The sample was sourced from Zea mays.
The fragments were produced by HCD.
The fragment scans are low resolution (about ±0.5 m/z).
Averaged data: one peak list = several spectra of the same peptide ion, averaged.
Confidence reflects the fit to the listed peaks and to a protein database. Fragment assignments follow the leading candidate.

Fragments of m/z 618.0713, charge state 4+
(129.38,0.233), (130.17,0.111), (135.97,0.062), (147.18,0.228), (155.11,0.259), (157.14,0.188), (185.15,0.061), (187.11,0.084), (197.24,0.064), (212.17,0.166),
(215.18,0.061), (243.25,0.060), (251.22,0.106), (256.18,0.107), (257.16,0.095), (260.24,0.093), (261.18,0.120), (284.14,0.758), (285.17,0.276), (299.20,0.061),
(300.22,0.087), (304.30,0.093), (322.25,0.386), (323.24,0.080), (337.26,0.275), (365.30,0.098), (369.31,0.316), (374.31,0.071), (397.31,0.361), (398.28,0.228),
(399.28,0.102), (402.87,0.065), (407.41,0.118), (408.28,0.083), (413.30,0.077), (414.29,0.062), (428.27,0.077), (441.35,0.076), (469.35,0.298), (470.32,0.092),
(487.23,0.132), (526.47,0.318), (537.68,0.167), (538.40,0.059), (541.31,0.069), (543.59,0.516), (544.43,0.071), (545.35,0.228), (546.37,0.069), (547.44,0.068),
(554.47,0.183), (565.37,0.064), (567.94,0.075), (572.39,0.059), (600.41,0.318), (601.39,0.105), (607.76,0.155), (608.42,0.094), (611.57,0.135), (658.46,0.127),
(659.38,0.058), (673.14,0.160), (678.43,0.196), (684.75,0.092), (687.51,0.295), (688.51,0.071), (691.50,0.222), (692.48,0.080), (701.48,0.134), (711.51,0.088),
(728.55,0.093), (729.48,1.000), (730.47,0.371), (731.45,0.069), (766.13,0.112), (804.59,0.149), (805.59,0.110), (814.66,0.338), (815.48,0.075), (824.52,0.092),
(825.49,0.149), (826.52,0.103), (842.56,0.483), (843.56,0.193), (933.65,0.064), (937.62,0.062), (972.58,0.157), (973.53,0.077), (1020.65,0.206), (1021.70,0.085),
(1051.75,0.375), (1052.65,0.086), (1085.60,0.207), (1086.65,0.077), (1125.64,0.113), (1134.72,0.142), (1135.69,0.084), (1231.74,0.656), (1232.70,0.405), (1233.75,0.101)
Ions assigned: y1 147.18 | y2 260.24 | y3 407.41 | y5 691.50 | y6 804.59 | y6^2 402.87 | y7 933.65 | y8 1020.65 | y9 1134.72 | y9^2 567.94 | y10 1231.74 | y11^2 673.14 | y13^2 766.13 | y14^2 814.66 | y14^3 543.59 | b2 185.15 | b3 322.25 | b4 469.35 | b5 600.41 | b6 729.48 | b6^2 365.30 | b7 842.56 | b10 1125.64 | y2-NH3 243.25 | b3-H2O 304.30 | a2 157.14 | a4 441.35 | a5 572.39 | a6 701.48 | y4 or b10-H2O^2 554.47 | b7-H2O or b15-H2O^2 824.52 | b5 iso1 601.39 | y5 iso1 692.48 | b6 iso1 730.47 | b7 iso1 843.56 | y8 iso1 1021.70 | y9 iso1 1135.69 | y10 iso1 1232.70
Sequences that fit: {"AIHFMELPGEIPNSELHFFIK": "99%"}
PTMs: none
Calculated monoisotopic mass: 2468.2562 Da
Intensity explained: 48%
Backbone bonds with an ion: 17 of 20